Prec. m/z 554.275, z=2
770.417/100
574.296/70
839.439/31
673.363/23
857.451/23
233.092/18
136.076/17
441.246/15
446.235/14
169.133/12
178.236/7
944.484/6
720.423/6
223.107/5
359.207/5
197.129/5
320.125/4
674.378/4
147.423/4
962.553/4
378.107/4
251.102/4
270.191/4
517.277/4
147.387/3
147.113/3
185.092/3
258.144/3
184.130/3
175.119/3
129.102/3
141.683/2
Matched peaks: 175.119 is y1 +R; 359.207 is y3 +PS; 446.235 is y4 +S; 517.277 is y5 +A; 574.296 is y6 +G; 673.363 is y7 +V; 770.417 is y8 +P; 857.451 is y9 +S; 944.484 is y10 +S; 251.102 is b2 +YS; 839.439 is y9-H2O; 233.092 is b2-H2O; 320.125 is b3-H2O; 223.107 is a2; 169.133 is PV-CO internal; 185.092 is SP internal; 197.129 is PV internal; 136.076 is imm. Y
Likeliest peptide: YSSPVGASPSR
Assignment confidence: confident, 99%
Mods: none; Cleavages seen: 9 of 10; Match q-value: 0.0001; Observed mass: 1106.535 Da; Order taken from the database: P9-S10

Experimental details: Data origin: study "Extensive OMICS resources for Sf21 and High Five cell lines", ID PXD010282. Species listed for the study: Spodoptera frugiperda and Trichoplusia ni. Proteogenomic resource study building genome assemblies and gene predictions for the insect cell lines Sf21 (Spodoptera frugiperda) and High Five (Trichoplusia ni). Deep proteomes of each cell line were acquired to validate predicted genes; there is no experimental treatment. Sample details: strain: High Five; material: cells; extract: tryptic peptides, high pH reversed-phase prefractionated; method: MaxQuant Andromeda peak list, HCD FTMS. Protein digestion was performed with trypsin. Where isotope peaks gave a fragment's charge, it was converted to its singly charged m/z.